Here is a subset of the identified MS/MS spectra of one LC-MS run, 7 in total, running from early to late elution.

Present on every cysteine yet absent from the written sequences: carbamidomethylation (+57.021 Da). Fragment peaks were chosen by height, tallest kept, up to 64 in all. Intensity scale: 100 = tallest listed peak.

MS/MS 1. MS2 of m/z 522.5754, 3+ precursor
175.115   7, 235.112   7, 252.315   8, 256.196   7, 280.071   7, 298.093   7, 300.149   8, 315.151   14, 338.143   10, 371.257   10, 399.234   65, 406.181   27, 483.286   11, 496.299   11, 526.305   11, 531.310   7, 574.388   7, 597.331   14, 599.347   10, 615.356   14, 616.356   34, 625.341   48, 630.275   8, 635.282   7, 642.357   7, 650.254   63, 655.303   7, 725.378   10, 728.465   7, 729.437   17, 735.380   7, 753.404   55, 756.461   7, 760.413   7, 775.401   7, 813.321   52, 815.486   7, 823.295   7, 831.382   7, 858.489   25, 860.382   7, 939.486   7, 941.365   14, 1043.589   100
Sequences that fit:
#1 RLEPEQYEDACR	90%
Bond coverage: 5 of 11
Order not shown by the fragments: R1-E3, P4-E5, E8-D9, A10-R12
Fragment matches: 406.181 y3, 650.254 y5, 813.321 y6, 941.365 y7, 399.234 b3, 625.341 b5, 753.404 b6, 735.380 b6-H2O, 597.331 a5

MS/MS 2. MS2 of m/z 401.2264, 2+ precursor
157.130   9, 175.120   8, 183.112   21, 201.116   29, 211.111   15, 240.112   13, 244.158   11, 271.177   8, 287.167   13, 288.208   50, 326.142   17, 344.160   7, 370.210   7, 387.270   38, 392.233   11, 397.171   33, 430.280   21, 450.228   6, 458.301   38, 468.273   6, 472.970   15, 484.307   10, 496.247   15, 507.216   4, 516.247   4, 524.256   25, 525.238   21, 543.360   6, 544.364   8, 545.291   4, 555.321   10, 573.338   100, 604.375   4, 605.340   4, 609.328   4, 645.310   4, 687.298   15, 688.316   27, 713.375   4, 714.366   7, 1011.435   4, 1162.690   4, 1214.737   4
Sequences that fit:
#1 EVDAVLR	98%
Bond coverage: 5 of 6
Order not shown by the fragments: E1-V2
Fragment matches: 175.120 y1, 288.208 y2, 387.270 y3, 458.301 y4, 573.338 y5, 287.167 y5^2, 271.177 y2-NH3, 555.321 y5-H2O, 211.111 b2-H2O, 397.171 b4-H2O, 496.247 b5-H2O, 609.328 b6-H2O

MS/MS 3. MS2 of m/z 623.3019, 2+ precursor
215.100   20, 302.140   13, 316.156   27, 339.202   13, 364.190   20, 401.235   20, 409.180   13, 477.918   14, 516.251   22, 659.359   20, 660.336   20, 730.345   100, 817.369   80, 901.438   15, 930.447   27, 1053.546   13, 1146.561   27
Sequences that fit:
#1 VDTLSPEEEAR	90%
Bond coverage: 4 of 10
Order not shown by the fragments: V1-D2, P6-R11
Fragment matches: 730.345 y6, 817.369 y7, 409.180 y7^2, 930.447 y8, 516.251 y9^2, 215.100 b2, 316.156 b3

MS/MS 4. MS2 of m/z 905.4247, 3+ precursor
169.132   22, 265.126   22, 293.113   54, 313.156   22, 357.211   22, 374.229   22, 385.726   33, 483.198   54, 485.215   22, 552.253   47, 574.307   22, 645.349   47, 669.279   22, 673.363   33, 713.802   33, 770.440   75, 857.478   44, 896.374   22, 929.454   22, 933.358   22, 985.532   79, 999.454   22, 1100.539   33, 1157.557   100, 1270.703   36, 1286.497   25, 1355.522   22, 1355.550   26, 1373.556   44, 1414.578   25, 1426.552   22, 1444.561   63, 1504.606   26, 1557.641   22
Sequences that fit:
#1 YEVAAQHEADDGSALGDGASPVAEQVK	90%
Bond coverage: 7 of 26
Order not shown by the fragments: Y1-E2, V3-A9, D10-S13, A14-G16, G18-A19, P21-K27
Fragment matches: 770.440 y7, 385.726 y7^2, 857.478 y8, 985.532 y10, 1100.539 y11, 293.113 b2, 999.454 b9, 1373.556 b13, 357.211 y3-NH3, 1355.550 b13-H2O, 713.802 b14-H2O^2

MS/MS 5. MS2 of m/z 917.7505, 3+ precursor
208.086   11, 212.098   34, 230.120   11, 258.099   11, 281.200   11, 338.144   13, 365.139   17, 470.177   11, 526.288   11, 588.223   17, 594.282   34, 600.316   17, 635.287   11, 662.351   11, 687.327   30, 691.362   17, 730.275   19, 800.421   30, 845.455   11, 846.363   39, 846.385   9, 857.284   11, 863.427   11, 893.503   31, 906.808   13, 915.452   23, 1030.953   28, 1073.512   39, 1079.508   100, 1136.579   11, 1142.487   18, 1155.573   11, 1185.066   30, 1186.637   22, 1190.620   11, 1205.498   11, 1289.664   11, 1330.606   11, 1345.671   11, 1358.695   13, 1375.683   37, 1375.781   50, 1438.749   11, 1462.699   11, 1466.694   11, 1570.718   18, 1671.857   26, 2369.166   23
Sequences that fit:
#1 [Gln->pyro-Glu]-QPSSPNPCASATCSHLCLLSAQEPR	90%
Bond coverage: 9 of 24
Order not shown by the fragments: Q1-S4, P5-N6, C8-A9, S10-T12, C13-S14, L16-L18, L19-S20, A21-R25
Fragment matches: 600.316 y5, 800.421 y7, 1186.637 y10, 662.351 y11^2, 1570.718 y13, 915.452 y16^2, 1030.953 y18^2, 1079.508 y19^2, 1185.066 y21^2, 863.427 y15-NH3^2, 365.139 b4-H2O

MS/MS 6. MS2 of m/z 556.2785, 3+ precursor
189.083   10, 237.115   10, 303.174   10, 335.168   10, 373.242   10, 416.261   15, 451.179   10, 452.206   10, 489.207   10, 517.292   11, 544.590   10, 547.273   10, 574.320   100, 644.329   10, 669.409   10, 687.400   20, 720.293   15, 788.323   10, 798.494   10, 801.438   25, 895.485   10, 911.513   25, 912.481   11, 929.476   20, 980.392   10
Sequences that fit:
#1 FSSETWQNLGTLQR	90%
Bond coverage: 6 of 13
Order not shown by the fragments: F1-E4, T5-Q7, G10-T11, Q13-R14
Fragment matches: 303.174 y2, 416.261 y3, 574.320 y5, 687.400 y6, 801.438 y7, 451.179 b4, 980.392 b8, 669.409 y6-H2O, 911.513 y8-H2O, 912.481 y8-NH3, 720.293 b6-H2O

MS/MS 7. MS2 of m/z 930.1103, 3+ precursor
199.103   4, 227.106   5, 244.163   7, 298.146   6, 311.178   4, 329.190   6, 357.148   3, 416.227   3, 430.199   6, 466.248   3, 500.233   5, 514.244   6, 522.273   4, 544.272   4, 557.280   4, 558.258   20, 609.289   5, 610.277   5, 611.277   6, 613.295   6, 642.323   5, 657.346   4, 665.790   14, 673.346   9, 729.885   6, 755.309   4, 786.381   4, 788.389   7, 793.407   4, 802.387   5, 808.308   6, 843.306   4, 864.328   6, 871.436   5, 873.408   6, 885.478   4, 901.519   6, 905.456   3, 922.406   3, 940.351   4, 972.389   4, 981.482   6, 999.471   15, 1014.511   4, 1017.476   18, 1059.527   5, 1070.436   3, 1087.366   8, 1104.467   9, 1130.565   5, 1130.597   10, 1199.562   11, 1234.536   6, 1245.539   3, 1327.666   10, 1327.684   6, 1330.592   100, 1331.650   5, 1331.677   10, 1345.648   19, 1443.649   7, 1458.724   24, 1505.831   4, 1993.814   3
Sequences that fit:
#1 ATFHTPFSQLSQIPEACSTYMFPK	99%
Bond coverage: 13 of 23
Order not shown by the fragments: A1-T5, P6-F7, S8-Q9, P14-E15, A16-C17, T19-Y20, P23-K24
Fragment matches: 244.163 y2, 522.273 y4, 786.381 y6, 873.408 y7, 1104.467 y9, 1330.592 y11, 665.790 y11^2, 1443.649 y12, 558.258 b5, 802.387 b7, 1017.476 b9, 1130.565 b10, 609.289 b11^2, 1345.648 b12, 1458.724 b13, 729.885 b13^2, 1199.562 b21^2, 999.471 b9-H2O, 500.233 b9-H2O^2, 557.280 b10-NH3^2, 1327.666 b12-H2O

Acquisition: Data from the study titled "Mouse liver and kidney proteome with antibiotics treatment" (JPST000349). Sample species: Mus musculus. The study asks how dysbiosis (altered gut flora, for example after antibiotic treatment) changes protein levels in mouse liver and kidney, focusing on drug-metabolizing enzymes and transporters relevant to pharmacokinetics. Enzyme used for proteolysis: trypsin. Data acquired on TripleTOF 5600.